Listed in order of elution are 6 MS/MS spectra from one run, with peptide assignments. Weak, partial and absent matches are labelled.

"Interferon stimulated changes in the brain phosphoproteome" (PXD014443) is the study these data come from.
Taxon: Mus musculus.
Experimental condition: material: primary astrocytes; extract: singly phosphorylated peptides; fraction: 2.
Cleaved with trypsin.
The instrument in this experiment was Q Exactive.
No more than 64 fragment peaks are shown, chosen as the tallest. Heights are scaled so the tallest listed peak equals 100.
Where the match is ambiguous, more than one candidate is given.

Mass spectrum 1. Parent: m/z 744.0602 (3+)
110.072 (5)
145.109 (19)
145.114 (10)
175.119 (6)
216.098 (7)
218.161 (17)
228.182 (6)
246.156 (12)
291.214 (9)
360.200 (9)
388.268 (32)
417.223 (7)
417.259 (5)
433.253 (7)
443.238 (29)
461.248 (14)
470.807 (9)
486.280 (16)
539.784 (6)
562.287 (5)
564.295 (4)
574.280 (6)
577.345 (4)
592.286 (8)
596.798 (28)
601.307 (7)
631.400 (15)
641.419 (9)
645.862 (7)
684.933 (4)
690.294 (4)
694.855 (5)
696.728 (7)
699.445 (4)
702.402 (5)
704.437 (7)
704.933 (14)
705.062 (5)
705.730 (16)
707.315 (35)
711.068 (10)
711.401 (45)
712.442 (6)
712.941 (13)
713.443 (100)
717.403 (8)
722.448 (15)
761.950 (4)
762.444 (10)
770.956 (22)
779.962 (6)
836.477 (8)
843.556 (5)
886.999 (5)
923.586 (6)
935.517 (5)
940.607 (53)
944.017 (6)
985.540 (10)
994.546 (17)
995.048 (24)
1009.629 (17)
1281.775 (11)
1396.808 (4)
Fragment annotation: 145.11 intact tag | 216.10 int. NT | 218.16 a1 | 246.16 b1 | 291.21 y1 | 360.20 b2 | 388.27 y2 | 433.25 a3 | 443.24 b3-H2O | 461.25 b3 | 470.81 y7^2 | 564.30 a4 | 574.28 b4-H2O | 592.29 b4 | 596.80 b9-H3PO4^2 | 631.40 y4 | 641.42 y9-H2O^2 | 684.93 y10-H3PO4^2 | 690.29 b5-NH3 | 694.86 b11-H3PO4^2 | 707.32 b5 | 711.40 precursor-H3PO4^3 | 713.44 y11-H3PO4^2 | 770.96 y12-H3PO4^2 | 836.48 y13-H3PO4^2 | 843.56 y6 | 887.00 y14-H3PO4^2 | 923.59 y7-NH3 | 940.61 y7 | 944.02 y15-H3PO4^2 | 1009.63 y8-H2O
Proposed peptide: [iTRAQ4plex]-TNTMN[Deamidated]GS[Phospho]K[iTRAQ4plex]SPVISRPK[iTRAQ4plex] (confidence 90%)
Modified residues: an iTRAQ 4-plex tag on the N-terminus, deamidation on N5, phosphorylation on S7, an iTRAQ 4-plex tag on K8 and an iTRAQ 4-plex tag on K16
Calculated mass: 2229.1554 Da
Residues whose order the peaks leave open: G6-S9, V11-I12, S13-R14

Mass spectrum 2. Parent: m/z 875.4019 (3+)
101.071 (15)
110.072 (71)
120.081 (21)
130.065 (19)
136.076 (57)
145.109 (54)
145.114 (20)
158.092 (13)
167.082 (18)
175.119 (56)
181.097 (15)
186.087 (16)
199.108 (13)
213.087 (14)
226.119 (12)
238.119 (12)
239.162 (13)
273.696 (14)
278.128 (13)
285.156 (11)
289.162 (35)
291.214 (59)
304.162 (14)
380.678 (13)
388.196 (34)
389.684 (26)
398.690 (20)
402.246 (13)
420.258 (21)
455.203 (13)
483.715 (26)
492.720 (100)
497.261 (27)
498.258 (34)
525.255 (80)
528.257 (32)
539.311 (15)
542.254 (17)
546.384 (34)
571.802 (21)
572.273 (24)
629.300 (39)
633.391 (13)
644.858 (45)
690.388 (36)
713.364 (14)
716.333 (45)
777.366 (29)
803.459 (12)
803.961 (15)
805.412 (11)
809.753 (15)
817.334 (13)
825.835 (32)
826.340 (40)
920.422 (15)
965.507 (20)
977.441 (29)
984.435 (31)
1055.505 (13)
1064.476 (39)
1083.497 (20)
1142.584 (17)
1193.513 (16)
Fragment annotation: 101.07 Imm-Q | 120.08 Imm-F | 145.11 intact tag | 291.21 y1 | 388.20 b2 | 402.25 y2-H2O | 420.26 y2 | 483.72 b7^2 | 498.26 y7^2
Proposed peptide: [iTRAQ4plex]-ENS[Phospho]PSARDGRSDMNSQVFEK[iTRAQ4plex] picked at isotope +2 (confidence 30%); alternatively [iTRAQ4plex]-ENSPS[Phospho]ARDGRSDMNSQVFEK[iTRAQ4plex] picked at isotope +2 (confidence 20%); alternatively [iTRAQ4plex]-ENSPSARDGRSDMNS[Phospho]QVFEK[iTRAQ4plex] picked at isotope +2 (confidence 5%); alternatively [iTRAQ4plex]-ENSPSARDGRS[Phospho]DMNSQVFEK[iTRAQ4plex] picked at isotope +2 (confidence 5%)
Localization is not certain.

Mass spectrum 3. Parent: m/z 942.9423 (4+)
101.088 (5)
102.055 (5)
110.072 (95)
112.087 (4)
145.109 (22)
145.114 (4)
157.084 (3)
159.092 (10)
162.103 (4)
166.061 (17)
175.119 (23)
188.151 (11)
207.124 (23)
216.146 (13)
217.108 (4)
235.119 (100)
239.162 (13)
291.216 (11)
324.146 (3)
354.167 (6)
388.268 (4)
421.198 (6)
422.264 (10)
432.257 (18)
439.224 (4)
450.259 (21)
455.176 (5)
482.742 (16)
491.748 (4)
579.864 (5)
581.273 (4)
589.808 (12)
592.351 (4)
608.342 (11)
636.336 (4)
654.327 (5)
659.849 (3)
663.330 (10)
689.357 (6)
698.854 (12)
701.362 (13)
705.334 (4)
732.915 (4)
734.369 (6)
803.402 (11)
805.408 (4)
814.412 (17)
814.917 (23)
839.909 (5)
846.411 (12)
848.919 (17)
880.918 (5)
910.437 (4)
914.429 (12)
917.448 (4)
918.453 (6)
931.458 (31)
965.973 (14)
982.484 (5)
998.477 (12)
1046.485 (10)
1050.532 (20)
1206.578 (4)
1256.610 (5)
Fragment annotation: 102.06 Imm-E | 110.07 Imm-H | 112.09 Imm-R-NH3 | 145.11 intact tag | 159.09 Imm-W | 175.12 y1 | 188.15 a1 | 207.12 int. PH-CO | 216.15 b1 | 235.12 int. PH | 324.15 int. HW | 421.20 int. PHW | 422.26 a3 | 432.26 y4 | 439.22 b7-H2O^2 | 450.26 b3 | 482.74 b8-H2O^2 | 491.75 b8^2 | 589.81 b10-H2O^2 | 608.34 a4 | 636.34 b4 | 654.33 b11-H2O^2 | 659.85 y12^2 | 663.33 b11^2 | 689.36 y7 | 698.85 b12^2 | 734.37 b13^2 | 803.40 y9 | 814.41 y15-CH4SO^2 | 814.92 y15-CH4SO^2 isotope | 846.41 y15^2 | 880.92 y16-H3PO4^2 | 914.43 y10-NH3 | 931.46 y10 | 982.48 b8 | 1046.49 y11
Proposed peptide: [iTRAQ4plex]-APHWTSASLTEAAAHPHS[Phospho]PEM[Oxidation]K[iTRAQ4plex]DQGGAGEGLSR picked at isotope +1 (confidence 98%)
Modified residues: an iTRAQ 4-plex tag on the N-terminus, phosphorylation on S18, oxidation on M21 and an iTRAQ 4-plex tag on K22
Calculated mass: 3766.7403 Da
Residues whose order the peaks leave open: P2-H3, T5-S8, L9-E11, A14-S18, P19-M21, A27-E29, G30-S32

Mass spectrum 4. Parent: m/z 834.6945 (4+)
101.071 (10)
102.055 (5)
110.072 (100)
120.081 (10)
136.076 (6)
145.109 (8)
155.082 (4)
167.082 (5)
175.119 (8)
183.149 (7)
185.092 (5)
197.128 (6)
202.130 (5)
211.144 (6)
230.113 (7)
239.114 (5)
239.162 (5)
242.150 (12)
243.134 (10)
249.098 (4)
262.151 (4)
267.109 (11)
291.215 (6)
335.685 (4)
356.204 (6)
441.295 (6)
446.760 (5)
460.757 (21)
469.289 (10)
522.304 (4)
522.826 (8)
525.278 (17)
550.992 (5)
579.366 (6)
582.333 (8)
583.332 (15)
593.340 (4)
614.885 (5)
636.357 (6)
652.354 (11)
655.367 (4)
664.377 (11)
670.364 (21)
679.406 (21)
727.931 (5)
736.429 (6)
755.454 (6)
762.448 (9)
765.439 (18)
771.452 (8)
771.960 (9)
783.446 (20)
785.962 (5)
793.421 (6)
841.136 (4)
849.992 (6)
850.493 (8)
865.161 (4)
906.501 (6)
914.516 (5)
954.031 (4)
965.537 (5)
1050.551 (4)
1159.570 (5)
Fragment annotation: 101.07 Imm-Q | 102.06 Imm-E | 110.07 Imm-H | 120.08 Imm-F | 145.11 intact tag | 155.08 int. PG | 183.15 int. PL-CO | 202.13 b1 | 211.14 int. PL | 230.11 int. TQ | 239.11 int. HE-CO | 242.15 y2-H2O | 243.13 y2-NH3 | 249.10 int. HE-H2O | 267.11 int. HE | 356.20 b3 | 441.30 a4 | 460.76 b8^2 | 469.29 b4 | 525.28 b9^2 | 583.33 b5 | 652.35 b6-H2O | 670.36 b6 | 755.45 a7 | 765.44 b7-H2O | 783.45 b7
Proposed peptide: [iTRAQ4plex]-GPGLNSIHEPLLFK[iTRAQ4plex]S[Phospho]GSK[iTRAQ4plex]ENVQETQI picked at isotope +1 (confidence 35%); alternatively [iTRAQ4plex]-GPGLNSIHEPLLFK[iTRAQ4plex]SGS[Phospho]K[iTRAQ4plex]ENVQETQI picked at isotope +1 (confidence 35%); alternatively [iTRAQ4plex]-GPGLNSIHEPLLFK[iTRAQ4plex]SGSK[iTRAQ4plex]ENVQET[Phospho]QI picked at isotope +1 (confidence 20%)
Localization is not certain.

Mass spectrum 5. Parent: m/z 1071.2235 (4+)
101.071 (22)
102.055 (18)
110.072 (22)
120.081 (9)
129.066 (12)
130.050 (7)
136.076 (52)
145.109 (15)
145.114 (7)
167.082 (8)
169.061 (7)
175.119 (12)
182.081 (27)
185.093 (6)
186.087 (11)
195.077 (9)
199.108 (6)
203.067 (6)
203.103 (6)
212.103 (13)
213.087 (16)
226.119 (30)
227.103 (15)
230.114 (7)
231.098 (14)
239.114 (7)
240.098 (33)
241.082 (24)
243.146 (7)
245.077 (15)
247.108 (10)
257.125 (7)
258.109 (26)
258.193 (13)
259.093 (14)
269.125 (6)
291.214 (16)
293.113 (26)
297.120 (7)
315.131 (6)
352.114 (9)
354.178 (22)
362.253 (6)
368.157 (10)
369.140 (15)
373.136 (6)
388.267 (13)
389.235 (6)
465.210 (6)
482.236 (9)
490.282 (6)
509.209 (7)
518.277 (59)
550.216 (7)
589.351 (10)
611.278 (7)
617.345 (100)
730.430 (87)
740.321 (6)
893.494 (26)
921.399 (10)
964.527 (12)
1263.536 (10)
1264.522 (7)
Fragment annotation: 101.07 Imm-Q | 102.06 Imm-E | 110.07 Imm-H | 136.08 Imm-Y | 145.11 intact tag | 182.08 y1 | 186.09 int. GQ | 199.11 int. EP-CO | 203.07 int. SD | 203.10 int. TE-CO | 212.10 int. QT-H2O | 213.09 int. TE-H2O | 226.12 int. QP | 227.10 int. EP | 230.11 int. QT | 231.10 int. TE | 240.10 int. EQ-H2O | 241.08 int. EE-H2O | 245.08 int. DE | 257.13 int. QQ | 258.11 int. EQ | 258.19 b1 | 259.09 int. EE | 293.11 y2-H2O | 297.12 int. QEG-H2O | 315.13 int. QEG | 354.18 int. QQP | 373.14 int. DEQ | 389.24 b2 | 482.24 int. QQPQ | 490.28 a3 | 509.21 int. HDQQ | 518.28 b3 | 550.22 y4-H2O | 589.35 a4 | 611.28 int. PQQQE | 617.35 b4 | 730.43 b5 | 740.32 int. PQQQEE | 893.49 b6 | 921.40 y7 | 964.53 b7
Proposed peptide: [iTRAQ4plex]-LMEVLYASDEQEGQTEEPEAEEQAHDQQPQQQEEY picked at isotope +2 (confidence 75%)

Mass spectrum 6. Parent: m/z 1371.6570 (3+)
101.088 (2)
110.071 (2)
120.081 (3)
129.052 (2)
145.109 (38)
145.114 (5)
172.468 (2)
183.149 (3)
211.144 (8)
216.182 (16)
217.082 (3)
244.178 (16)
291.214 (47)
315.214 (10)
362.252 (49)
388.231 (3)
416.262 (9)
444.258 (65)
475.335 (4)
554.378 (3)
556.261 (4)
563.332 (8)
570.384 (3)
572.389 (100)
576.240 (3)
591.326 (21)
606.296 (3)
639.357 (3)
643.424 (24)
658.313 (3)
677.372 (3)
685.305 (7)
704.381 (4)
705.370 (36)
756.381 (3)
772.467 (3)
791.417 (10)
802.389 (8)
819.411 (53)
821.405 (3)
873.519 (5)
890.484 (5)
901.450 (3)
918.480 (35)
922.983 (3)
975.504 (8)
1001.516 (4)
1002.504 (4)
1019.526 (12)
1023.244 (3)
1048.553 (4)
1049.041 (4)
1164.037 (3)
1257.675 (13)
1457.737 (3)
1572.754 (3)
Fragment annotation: 120.08 Imm-F | 145.11 intact tag | 183.15 int. PL-CO | 211.14 int. PL | 216.18 a1 | 244.18 b1 | 291.21 y1 | 315.21 b2 | 362.25 y2 | 388.23 int. K[iTRAQ4plex]D | 416.26 a3 | 444.26 b3 | 475.34 y3 | 554.38 y4-H2O | 563.33 a4 | 572.39 y4 | 591.33 b4 | 643.42 y5 | 677.37 a5 | 705.37 b5 | 772.47 y6 | 791.42 a6 | 802.39 b6-NH3 | 819.41 b6 | 873.52 y7 | 890.48 a7 | 901.45 b7-NH3 | 918.48 b7 | 922.98 y15-H3PO4^2 | 1001.52 b8-H2O | 1002.50 b8-NH3 | 1019.53 b8 | 1257.68 y11 | 1457.74 y13-H3PO4
Proposed peptide: [iTRAQ4plex]-VAEFNNVTPLS[Phospho]EEEVTSVK[iTRAQ4plex]DMS[Phospho]PSAETEAPLAK[iTRAQ4plex] picked at isotope +1 (confidence 45%); alternatively [iTRAQ4plex]-VAEFNNVTPLSEEEVTS[Phospho]VK[iTRAQ4plex]DMS[Phospho]PSAETEAPLAK[iTRAQ4plex] picked at isotope +1 (confidence 25%); alternatively [iTRAQ4plex]-VAEFNNVTPLSEEEVT[Phospho]SVK[iTRAQ4plex]DMS[Phospho]PSAETEAPLAK[iTRAQ4plex] picked at isotope +1 (confidence 20%)
Localization is not certain.